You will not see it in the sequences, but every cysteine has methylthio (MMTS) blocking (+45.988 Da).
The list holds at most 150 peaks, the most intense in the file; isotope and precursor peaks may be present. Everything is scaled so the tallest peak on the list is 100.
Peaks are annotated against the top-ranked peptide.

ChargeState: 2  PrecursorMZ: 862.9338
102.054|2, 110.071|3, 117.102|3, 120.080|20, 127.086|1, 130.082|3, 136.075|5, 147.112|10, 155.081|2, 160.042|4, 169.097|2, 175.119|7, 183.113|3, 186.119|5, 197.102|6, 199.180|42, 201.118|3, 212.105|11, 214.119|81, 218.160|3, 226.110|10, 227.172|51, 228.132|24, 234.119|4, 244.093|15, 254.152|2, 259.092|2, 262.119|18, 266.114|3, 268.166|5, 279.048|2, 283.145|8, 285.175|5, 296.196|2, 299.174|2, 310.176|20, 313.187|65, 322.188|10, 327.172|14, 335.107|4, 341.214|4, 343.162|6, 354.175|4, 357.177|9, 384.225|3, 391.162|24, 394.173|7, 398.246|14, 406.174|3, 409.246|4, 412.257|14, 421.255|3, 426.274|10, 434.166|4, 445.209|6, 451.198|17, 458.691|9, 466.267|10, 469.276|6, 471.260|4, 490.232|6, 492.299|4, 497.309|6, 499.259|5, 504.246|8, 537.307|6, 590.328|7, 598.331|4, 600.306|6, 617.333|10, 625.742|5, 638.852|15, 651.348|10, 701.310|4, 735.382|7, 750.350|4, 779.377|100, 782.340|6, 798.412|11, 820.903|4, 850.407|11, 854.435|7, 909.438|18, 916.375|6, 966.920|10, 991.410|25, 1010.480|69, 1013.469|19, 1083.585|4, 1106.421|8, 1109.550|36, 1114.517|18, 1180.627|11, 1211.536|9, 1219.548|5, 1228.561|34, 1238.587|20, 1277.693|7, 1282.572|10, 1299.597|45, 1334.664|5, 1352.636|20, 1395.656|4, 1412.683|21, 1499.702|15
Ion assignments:
| m/z | ion |
|---|---|
| 175.12 | y1 +R |
| 322.19 | y2 +F |
| 421.26 | y3 +V |
| 735.38 | y6 +NEA |
| 850.41 | y7 +D |
| 1013.47 | y8 +Y |
| 1114.52 | y9 +T |
| 1228.56 | y10 +N |
| 1299.60 | y11 +A |
| 1412.68 | y12 +L |
| 214.12 | b2 +VN |
| 313.19 | b3 +V |
| 426.27 | b4 +L |
| 497.31 | b5 +A |
| 1211.54 | y10-NH3 |
| 1282.57 | y11-NH3 |
| 1395.66 | y12-NH3 |
| 409.25 | b4-NH3 |
| 299.17 | int. LAN |
| 102.05 | imm(E) |
| 120.08 | imm(F) |
| 136.08 | imm(Y) |
Proposed peptide: VNVLANTYDNEAVFR (99%)
Formula: C76H117N21O25; Theoretical neutral mass: 1723.8529 Da; Bond coverage: 11 of 14; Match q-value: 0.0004; Protein match: GLOBIN domain-containing protein (HPBE_LOCUS8958, A0A183FNA3); Position in protein: 93-107; Taxon: Heligmosomoides polygyrus; Observed mass: 1723.853 Da; Specificity: one end was not made by the enzyme; Order not fixed by the main ion series: V1-N2, N10-A12

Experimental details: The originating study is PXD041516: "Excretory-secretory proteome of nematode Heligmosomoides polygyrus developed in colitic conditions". The biological source of the sample is Heligmosomoides polygyrus bakeri. The study compares the excretory-secretory proteins of Heligmosomoides polygyrus bakeri fourth-stage larvae, males and females, that developed in mice with dextran sulphate sodium-induced colitis or in untreated control mice. Larvae were collected six days after infection, cultured by sex, and their secreted proteins identified by LC-MS/MS. Sample conditions: material: excretory-secretory products; time: L4 stage (6 days post infection). Cleavage enzyme: trypsin. Acquisition instrument: LTQ Orbitrap Elite.